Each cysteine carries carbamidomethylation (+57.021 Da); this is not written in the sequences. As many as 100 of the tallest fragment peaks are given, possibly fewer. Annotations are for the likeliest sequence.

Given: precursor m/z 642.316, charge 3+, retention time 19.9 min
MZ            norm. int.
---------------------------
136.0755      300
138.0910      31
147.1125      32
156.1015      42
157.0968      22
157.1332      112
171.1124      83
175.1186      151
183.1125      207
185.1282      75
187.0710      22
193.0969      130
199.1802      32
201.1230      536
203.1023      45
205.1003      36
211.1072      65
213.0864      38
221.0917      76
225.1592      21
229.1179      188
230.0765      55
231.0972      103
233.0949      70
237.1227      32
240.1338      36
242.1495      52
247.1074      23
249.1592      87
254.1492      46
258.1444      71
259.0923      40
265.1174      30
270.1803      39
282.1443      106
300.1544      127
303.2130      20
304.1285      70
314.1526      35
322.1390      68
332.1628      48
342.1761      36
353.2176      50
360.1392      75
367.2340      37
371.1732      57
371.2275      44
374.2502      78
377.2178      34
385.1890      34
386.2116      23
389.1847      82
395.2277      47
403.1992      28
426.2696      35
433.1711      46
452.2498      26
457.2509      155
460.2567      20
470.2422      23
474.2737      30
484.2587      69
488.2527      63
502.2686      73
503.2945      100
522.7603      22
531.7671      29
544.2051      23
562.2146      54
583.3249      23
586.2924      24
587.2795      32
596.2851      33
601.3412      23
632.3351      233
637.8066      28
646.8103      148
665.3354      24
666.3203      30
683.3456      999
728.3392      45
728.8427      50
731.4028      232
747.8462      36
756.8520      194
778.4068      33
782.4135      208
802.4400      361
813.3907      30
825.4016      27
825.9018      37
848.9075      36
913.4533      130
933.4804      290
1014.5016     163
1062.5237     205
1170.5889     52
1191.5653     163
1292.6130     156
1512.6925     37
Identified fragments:
y1 175.1186
y2 303.2130
y3 374.2502
y4 503.2945
y5 632.3351
y6 731.4028
y7 802.4400
y8 933.4804
y9 1062.5237
y9++ 531.7671
y10 1191.5653
y10++ 596.2851
y11 1292.6130
y11++ 646.8103
y12++ 728.3392
y13 1512.6925
y13++ 756.8520
y14++ 813.3907
y15++ 848.9075
b2 229.1179
b3 300.1544
y9-H2O++ 522.7603
y10-H2O++ 587.2795
y11-H2O++ 637.8066
y13-H2O++ 747.8462
b2-H2O 211.1072
b3-H2O 282.1443
b4-H2O 395.2277
b5-H2O 452.2498
a2 201.1230
AL-CO internal 157.1332
AL internal 185.1282
GY-CO internal 193.0969
TE-CO internal 203.1023
TE-H2O internal 213.0864
GY internal 221.0917
TE internal 231.0972
YT-CO internal 237.1227
ALG internal 242.1495
YT-H2O internal 247.1074
EE internal 259.0923
YT internal 265.1174
GYT-H2O internal 304.1285
GYT internal 322.1390
TEE internal 360.1392
Y immonium 136.0755
y12++ isotope 728.8427
Best candidate: EVALGYTEEMAVEEAKR
Confidence: very high
Other contenders: none in contention
Elemental formula: C82H133N21O30S | Calculated monoisotopic mass: 1923.9248 Da | Cleavages seen: 15 of 16 | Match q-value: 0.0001 | Source protein: NADPH-dependent glutamate synthase (Cst_c05270, L7VLN6) | Measured neutral mass: 1923.926 Da | Residues the ladder does not order: E1-V2
Probably co-isolated: IGVTMVPEGPAGR [z=2] - b2 171.1124, b3 270.1803, b4 371.2275, y5 457.2509, b5 502.2686, y6 586.2924, y7 683.3456, y8 782.4135, y9 913.4533, y10 1014.5016, y12 1170.5889

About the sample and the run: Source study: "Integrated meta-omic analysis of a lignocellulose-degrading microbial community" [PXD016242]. The sample: organism: SEM1b microbial consortium (Ruminiclostridium thermocellum, Coprothermobacter proteolyticus, Methanothermobacter thermautotrophicus and others); material: cells from culture; medium: spruce cellulose medium; time: 18 h. The digestion used trypsin. Peptides were fragmented with HCD and the spectra were recorded on Q Exactive.